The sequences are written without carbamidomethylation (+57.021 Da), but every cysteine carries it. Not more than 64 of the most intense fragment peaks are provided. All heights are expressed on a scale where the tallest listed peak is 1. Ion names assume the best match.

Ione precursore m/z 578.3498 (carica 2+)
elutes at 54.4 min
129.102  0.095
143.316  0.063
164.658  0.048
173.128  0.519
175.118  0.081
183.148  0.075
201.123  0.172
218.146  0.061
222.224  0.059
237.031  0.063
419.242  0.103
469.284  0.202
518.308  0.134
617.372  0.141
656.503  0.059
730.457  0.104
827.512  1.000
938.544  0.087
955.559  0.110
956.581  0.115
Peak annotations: 175.118 y1 +R; 419.242 y3 +ML; 518.308 y4 +V; 617.372 y5 +V; 730.457 y6 +L; 827.512 y7 +P; 955.559 y8 +Q; 201.123 b2 +SL; 938.544 y8-NH3; 173.128 a2
Putative IDs:
* SLQPLVVMLR [firm, 99%]
Mods: none
Theoretical neutral mass: 1154.6846 Da
Mass error: +0.4 ppm
Matched intensity: 74%
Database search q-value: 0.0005
Protein match: TOG domain-containing protein (gcn-1, B3CJ34)
Residues: 2224-2233

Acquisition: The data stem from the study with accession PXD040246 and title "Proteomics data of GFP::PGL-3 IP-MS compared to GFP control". The sample was prepared from Caenorhabditis elegans. Conditions of this sample: material: embryos; treatment: heat stress (26 °C); extract: GFP-Trap immunoprecipitation. For digestion, trypsin was used. MS instrument: Orbitrap Exploris 480 | fragmentation: HCD.